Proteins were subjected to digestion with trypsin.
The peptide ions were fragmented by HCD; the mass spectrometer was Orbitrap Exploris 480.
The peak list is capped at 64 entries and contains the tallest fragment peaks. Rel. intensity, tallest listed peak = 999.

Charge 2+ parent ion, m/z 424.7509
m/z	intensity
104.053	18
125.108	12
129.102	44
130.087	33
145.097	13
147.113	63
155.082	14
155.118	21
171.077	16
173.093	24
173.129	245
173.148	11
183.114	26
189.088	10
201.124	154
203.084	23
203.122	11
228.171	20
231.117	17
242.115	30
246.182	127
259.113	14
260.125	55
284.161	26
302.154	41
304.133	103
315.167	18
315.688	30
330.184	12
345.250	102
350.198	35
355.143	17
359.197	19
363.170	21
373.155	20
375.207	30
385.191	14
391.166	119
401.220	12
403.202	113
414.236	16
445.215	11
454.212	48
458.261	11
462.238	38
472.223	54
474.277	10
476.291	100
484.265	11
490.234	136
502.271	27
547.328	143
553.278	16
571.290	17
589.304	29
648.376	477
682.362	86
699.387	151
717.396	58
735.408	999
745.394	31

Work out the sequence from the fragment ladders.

The neutral mass is 847.487 Da for the 2+ precursor at m/z 424.7509.

The y ladder begins at 19.018 (water plus a proton) and is read from the C-terminus:
y1 147.113: +128.095 = K
y2 246.182: +99.069 = V
y3 345.250: +99.068 = V
y4 476.291: +131.041 = M
y5 547.328: +71.037 = A
y6 648.376: +101.048 = T
y7 735.408: +87.032 = S
Beyond the last y ion, up to the whole peptide (MH+): 113.09 = L/I

We match the spectrum to ISTAMVVK, calculated mass 847.484 Da. The masses do not tell L from I, so that choice is not read from the ladders.

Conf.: 99%
Labelled peaks: y1 147.11; y2 246.18; y3 345.25; y4 476.29; y5 547.33; y6 648.38; y7 735.41; b2 201.12; y1-H2O 129.10; y1-NH3 130.09; y2-H2O 228.17; y6-H2O^2 315.69; y7-H2O 717.40; b2-H2O 183.11; b3-H2O 284.16; a2 173.13; int(TA-CO) 145.10; int(TA-H2O) 155.08; int(ST-H2O) 171.08; int(TA) 173.09; int(ST) 189.09; int(AM) 203.08; int(MV-CO) 203.12; int(MV) 231.12; int(STA-H2O) 242.12; int(STA) 260.13; int(AMV) 302.15; int(TAM) 304.13; int(MVV) 330.18; int(STAM) 391.17; int(AMVV) 401.22; int(TAMV) 403.20; M immonium 104.05